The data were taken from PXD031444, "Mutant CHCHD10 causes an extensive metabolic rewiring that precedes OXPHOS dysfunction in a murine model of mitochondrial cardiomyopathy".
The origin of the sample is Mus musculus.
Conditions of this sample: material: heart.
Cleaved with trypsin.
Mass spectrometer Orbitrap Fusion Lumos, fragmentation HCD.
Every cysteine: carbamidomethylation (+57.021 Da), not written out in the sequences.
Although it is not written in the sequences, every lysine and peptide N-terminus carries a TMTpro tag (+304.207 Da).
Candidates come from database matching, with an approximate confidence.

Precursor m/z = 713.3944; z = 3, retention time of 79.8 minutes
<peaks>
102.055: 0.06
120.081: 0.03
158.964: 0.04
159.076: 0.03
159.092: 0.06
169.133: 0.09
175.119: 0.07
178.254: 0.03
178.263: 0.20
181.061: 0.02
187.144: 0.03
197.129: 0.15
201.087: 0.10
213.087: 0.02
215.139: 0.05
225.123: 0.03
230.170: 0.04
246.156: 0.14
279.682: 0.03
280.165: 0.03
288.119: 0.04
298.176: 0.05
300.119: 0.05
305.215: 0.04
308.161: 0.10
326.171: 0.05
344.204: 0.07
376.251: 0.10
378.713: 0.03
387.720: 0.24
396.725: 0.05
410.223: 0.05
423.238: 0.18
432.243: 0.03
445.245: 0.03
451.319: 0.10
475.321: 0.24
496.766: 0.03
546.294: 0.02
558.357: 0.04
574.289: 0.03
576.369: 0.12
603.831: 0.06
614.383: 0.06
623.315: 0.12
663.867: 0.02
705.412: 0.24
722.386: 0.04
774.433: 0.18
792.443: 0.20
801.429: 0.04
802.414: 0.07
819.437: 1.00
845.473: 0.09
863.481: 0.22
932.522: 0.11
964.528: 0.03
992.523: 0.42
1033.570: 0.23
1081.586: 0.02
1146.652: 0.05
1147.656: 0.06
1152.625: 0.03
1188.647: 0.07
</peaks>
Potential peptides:
1. AVTQ(+0.98)SAEITIPVTFEAR: high, 99%
PTMs: deamidation on Q4; Formula: C89[13C]7H157N21[15N]2O31; Backbone bonds with an ion: 14 of 16; Protein match: Heat shock protein beta-1 (Hspb1, P14602); Residues: 176-192; Order taken from the database: T13-E15
Marked peaks: 102.055 -> immonium E, 120.081 -> immonium F, 159.076 -> int SA, 169.133 -> int PV-28, 175.119 -> y1, 187.144 -> int IT-28, 197.129 -> int PV, 201.087 -> int AE, 215.139 -> int IT, 246.156 -> y2, 280.165 -> int PVT-18, 288.119 -> int Q(+0.98)SA, 298.176 -> int PVT, 305.215 -> intact tag, 376.251 -> b1, 410.223 -> y7(2+), 445.245 -> int PVTF, 475.321 -> b2, 558.357 -> b3-18, 574.289 -> int PVTFE, 576.369 -> b3, 623.315 -> y5, 705.412 -> b4, 722.386 -> y6, 774.433 -> b5-18, 792.443 -> b5, 801.429 -> y7-18, 802.414 -> y7-17, 819.437 -> y7, 845.473 -> b6-18, 863.481 -> b6, 932.522 -> y8, 964.528 -> a7, 992.523 -> b7, 1033.570 -> y9, 1146.652 -> y10, 1147.656 -> y10 13C, 1188.647 -> b9-18